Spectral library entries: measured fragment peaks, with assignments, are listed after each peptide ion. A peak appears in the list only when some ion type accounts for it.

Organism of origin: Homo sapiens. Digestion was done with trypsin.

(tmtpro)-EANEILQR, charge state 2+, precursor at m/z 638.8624
101.07/8.7 (Q immonium)
102.06/9.5 (E immonium)
112.09/11.9 (R-NH3 immonium)
158.09/12.1 (y1-NH3)
175.12/100.0 (y1)
242.15/13.7 (internal-LQ)
244.09/12.2 (internal-NE)
286.15/26.4 (y2-NH3)
303.18/13.7 (y2)
305.21/6.9 (intact tag)
315.13/21.1 (internal-ANE)
357.18/10.6 (internal-NEI)
399.23/11.2 (y3-NH3)
416.26/13.2 (y3)
428.21/7.6 (internal-ANEI)
434.26/22.8 (b1)
505.29/13.8 (b2)
529.35/49.6 (y4)
619.34/28.0 (b3)
658.39/8.3 (y5)
720.38/13.9 (a4)
748.38/86.5 (b4)
755.41/8.3 (y6-NH3)
833.47/6.8 (a5)
843.47/53.7 (y7)
861.46/33.6 (b5)
974.55/11.4 (b6)
Estimated confidence: very strong, 99%

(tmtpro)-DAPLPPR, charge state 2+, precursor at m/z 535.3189
112.09/8.2 (R-NH3 immonium)
158.09/6.7 (y1-NH3)
175.12/38.7 (y1)
255.15/18.0 (y2-NH3)
272.17/5.8 (y2)
305.21/11.7 (intact tag)
352.20/52.2 (y3-NH3)
369.22/23.3 (y3)
420.24/23.1 (b1)
491.28/23.5 (b2)
579.36/10.7 (y5)
588.33/9.0 (b3)
650.40/100.0 (y6)
673.42/9.7 (a4)
701.42/21.0 (b4)
Estimated confidence: very strong, 99%

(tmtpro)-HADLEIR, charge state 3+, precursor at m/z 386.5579
102.06/1.6 (E immonium)
110.07/47.1 (H immonium)
112.09/2.4 (R-NH3 immonium)
158.09/8.4 (y1-NH3)
175.12/20.4 (y1)
187.07/1.6 (internal-AD)
201.12/6.6 (internal-DL-CO)
215.14/4.6 (internal-LE-CO)
229.12/4.1 (internal-DL)
243.13/5.7 (internal-LE)
271.18/8.0 (y2-NH3)
288.20/30.0 (y2)
305.21/16.7 (intact tag)
358.16/3.3 (internal-DLE)
399.23/2.2 (y3-H2O)
414.28/100.0 (a1)
417.25/7.1 (y3)
429.20/1.6 (internal-ADLE)
442.27/48.3 (b1)
513.31/3.9 (b2)
530.33/16.3 (y4)
628.34/23.6 (b3)
645.36/10.3 (y5)
716.39/10.0 (y6)
Estimated confidence: very strong, 99%

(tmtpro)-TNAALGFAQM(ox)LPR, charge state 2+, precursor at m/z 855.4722
112.09/33.3 (R-NH3 immonium)
120.08/72.3 (F immonium)
175.12/100.0 (y1)
255.15/60.1 (y2-NH3)
272.17/41.3 (y2)
305.21/66.8 (intact tag)
406.26/44.1 (b1)
591.34/37.9 (b3)
662.38/64.9 (b4)
815.46/31.6 (b6-NH3)
832.48/61.1 (b6)
Estimated confidence: very strong, 99%

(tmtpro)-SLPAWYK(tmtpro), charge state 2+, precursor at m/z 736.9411
159.09/15.3 (W immonium)
169.10/8.4 (internal-PA)
211.14/4.2 (internal-LP)
305.21/25.2 (intact tag)
355.18/16.7 (internal-PAW)
364.25/13.2 (a1)
392.25/100.0 (b1)
451.32/46.3 (y1)
477.34/27.1 (a2)
487.32/16.6 (b2-H2O)
505.33/61.5 (b2)
518.24/6.1 (internal-PAWY)
602.38/6.5 (b3)
614.38/38.9 (y2)
645.42/11.4 (a4)
673.42/32.6 (b4)
800.46/26.3 (y3)
831.50/13.9 (a5)
859.50/12.6 (b5)
871.50/8.5 (y4)
968.55/47.0 (y5)
1022.56/5.6 (b6)
1081.64/5.6 (y6)
Estimated confidence: very strong, 99%